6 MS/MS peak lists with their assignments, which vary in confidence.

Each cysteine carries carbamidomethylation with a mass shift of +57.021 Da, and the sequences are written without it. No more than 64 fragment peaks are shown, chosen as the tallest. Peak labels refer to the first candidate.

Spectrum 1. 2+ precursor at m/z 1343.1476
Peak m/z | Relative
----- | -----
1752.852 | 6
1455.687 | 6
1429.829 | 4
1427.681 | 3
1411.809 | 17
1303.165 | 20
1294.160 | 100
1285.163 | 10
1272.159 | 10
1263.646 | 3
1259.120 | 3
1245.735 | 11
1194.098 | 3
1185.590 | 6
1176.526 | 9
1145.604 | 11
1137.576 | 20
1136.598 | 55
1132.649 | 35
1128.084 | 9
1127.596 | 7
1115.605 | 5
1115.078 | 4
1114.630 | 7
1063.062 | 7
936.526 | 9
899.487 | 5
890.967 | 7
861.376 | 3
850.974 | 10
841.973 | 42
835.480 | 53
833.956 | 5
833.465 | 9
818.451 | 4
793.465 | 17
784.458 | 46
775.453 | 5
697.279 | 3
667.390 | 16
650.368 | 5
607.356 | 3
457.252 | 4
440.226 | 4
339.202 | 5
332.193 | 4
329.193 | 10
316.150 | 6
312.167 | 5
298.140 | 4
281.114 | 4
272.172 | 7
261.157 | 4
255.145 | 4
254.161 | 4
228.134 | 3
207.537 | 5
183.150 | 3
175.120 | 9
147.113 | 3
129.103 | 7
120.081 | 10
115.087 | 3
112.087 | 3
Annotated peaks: 175.120 [y1], 272.172 [y2], 329.193 [y3], 457.252 [y4], 667.390 [y6], 835.480 [y8], 936.526 [y9], 1132.649 [y11], 1245.735 [y12], 890.967 [y16 2+], 1185.590 [y21 2+], 316.150 [b3], 1176.526 [b10], 254.161 [y2-H2O], 255.145 [y2-NH3], 312.167 [y3-NH3], 440.226 [y4-NH3], 650.368 [y6-NH3], 818.451 [y8-NH3], 1114.630 [y11-H2O], 1411.809 [y14-H3PO4], 784.458 [y15-H3PO4 2+], 841.973 [y16-H3PO4 2+], 899.487 [y17-H3PO4 2+], 1063.062 [y20-H3PO4 2+], 1136.598 [y21-H3PO4 2+], 1194.098 [y22-H3PO4 2+], 298.140 [b3-H2O], 1455.687 [b13-H3PO4], 1752.852 [b16-H3PO4], 1294.160 [parent-H3PO4 2+], 339.202 [internal PIQ], 112.087 [Imm-R-NH3], 120.081 [Imm-F]
Peptide call: VTDFPTEDDRPS[Phospho]LPVTPAPIQGPR [confident, 99%]
Modified residues: phosphorylation on S12
Precursor error: -1.5 ppm
Explained intensity: 73%
Bond coverage: 12 of 23
Observed mass: 2684.281 Da
Stretches of unproven order: V1-D3, F4-D8, D9-R10, P11-S12, P14-V15, P17-A18, P19-I20

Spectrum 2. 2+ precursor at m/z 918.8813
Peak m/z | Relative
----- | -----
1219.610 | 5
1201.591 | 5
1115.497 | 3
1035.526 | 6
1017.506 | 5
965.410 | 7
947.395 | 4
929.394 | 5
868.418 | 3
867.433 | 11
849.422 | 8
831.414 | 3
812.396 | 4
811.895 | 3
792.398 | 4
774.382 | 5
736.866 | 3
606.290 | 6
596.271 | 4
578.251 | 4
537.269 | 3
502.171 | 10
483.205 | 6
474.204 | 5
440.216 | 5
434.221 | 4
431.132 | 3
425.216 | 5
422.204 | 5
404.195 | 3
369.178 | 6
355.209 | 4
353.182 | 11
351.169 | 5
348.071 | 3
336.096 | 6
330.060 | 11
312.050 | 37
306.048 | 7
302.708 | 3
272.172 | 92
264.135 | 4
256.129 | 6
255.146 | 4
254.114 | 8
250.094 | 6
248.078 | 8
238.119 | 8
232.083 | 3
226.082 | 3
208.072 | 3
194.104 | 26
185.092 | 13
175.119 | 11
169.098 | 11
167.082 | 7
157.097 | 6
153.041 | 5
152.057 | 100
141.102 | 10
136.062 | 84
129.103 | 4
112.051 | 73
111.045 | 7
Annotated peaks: nothing assigned
Peptide call: no peptide assigned
Observed mass: 1835.748 Da

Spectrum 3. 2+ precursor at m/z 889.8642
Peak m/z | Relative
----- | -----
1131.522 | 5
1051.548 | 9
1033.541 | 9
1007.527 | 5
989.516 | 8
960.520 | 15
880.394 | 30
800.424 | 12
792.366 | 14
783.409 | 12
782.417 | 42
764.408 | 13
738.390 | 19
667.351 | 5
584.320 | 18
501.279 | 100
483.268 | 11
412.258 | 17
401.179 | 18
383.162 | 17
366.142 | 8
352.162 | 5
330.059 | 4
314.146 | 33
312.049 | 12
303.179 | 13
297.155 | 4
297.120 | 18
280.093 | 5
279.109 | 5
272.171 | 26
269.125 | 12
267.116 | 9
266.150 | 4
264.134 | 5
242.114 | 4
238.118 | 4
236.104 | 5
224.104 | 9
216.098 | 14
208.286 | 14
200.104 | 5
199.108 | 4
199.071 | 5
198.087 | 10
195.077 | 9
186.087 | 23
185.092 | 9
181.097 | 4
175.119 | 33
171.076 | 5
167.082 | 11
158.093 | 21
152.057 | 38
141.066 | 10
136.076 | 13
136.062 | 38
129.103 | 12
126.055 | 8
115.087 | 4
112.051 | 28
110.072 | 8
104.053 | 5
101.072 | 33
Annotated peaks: 175.119 [y1], 303.179 [y2], 501.279 [y4], 880.394 [y7], 186.087 [b2], 314.146 [b3], 401.179 [b4], 483.268 [y4-H2O], 584.320 [y5-H3PO4], 782.417 [y7-H3PO4], 297.120 [b3-NH3], 158.093 [a2], 181.097 [internal PT-H2O], 198.087 [internal QS-H2O], 199.108 [internal PT], 200.104 [internal AQ], 216.098 [internal QS], 101.072 [Imm-Q], 104.053 [Imm-M], 783.409 [y7-H3PO4 iso1]
Peptide call: NAQSMS[Phospho]SLPTT[Phospho]PTQR [possible, 55%]; NAQSMSS[Phospho]LPTT[Phospho]PTQR [unlikely, 30%]; none of these [unlikely, 15%]
Positional isomers that this scan does not fully resolve.
Observed mass: 1777.714 Da

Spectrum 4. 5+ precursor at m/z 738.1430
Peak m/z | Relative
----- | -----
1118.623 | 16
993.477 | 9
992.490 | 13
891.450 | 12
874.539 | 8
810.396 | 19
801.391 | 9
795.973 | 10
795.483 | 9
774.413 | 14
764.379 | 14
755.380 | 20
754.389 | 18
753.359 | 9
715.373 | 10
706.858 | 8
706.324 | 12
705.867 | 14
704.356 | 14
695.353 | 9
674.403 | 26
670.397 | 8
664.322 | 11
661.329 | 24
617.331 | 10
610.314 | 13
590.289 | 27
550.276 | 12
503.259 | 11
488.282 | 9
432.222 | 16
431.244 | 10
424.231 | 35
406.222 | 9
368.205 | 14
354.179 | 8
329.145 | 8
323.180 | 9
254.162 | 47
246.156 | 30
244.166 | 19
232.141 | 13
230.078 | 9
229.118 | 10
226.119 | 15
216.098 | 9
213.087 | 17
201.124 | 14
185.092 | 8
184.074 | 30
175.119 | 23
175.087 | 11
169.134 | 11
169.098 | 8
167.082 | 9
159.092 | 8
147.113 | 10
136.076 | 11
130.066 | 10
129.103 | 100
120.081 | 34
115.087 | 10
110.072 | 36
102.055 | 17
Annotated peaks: nothing assigned
Peptide call: unknown
Observed mass: 3685.679 Da

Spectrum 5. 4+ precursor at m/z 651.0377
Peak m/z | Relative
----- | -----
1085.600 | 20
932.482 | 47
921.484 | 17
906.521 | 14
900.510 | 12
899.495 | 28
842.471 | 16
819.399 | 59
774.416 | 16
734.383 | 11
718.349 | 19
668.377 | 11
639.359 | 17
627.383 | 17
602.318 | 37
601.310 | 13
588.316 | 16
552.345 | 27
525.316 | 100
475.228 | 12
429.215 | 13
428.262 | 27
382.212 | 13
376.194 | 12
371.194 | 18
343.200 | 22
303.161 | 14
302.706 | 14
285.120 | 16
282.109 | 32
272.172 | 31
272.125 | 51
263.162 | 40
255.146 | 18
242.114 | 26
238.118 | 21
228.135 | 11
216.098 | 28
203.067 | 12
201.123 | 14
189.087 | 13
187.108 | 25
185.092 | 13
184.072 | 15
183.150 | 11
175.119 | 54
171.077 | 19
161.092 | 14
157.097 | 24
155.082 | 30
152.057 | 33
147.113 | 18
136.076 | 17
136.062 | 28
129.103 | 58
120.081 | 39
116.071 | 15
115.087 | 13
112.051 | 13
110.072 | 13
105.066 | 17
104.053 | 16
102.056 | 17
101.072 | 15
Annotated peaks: nothing assigned
Peptide call: no reliable match
Observed mass: 2600.122 Da

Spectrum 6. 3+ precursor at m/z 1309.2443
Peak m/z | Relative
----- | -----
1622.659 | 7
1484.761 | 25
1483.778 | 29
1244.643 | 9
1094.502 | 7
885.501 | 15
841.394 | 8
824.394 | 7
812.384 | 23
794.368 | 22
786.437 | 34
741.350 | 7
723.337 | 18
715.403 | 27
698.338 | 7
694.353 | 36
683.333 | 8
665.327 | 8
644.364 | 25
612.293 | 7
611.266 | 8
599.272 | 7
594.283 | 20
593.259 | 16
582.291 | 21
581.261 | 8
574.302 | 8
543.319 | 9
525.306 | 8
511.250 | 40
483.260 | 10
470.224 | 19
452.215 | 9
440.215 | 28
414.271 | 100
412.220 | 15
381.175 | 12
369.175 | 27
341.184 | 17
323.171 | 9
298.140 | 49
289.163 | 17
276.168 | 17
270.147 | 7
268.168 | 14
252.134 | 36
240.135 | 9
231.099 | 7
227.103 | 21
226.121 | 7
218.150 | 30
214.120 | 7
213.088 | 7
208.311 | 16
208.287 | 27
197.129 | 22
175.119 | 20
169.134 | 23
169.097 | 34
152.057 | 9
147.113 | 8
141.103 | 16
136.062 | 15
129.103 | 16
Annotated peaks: nothing assigned
Peptide call: no peptide assigned
Observed mass: 3924.711 Da

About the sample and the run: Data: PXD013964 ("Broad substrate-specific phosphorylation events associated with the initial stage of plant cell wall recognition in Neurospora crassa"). Species sampled: Neurospora crassa. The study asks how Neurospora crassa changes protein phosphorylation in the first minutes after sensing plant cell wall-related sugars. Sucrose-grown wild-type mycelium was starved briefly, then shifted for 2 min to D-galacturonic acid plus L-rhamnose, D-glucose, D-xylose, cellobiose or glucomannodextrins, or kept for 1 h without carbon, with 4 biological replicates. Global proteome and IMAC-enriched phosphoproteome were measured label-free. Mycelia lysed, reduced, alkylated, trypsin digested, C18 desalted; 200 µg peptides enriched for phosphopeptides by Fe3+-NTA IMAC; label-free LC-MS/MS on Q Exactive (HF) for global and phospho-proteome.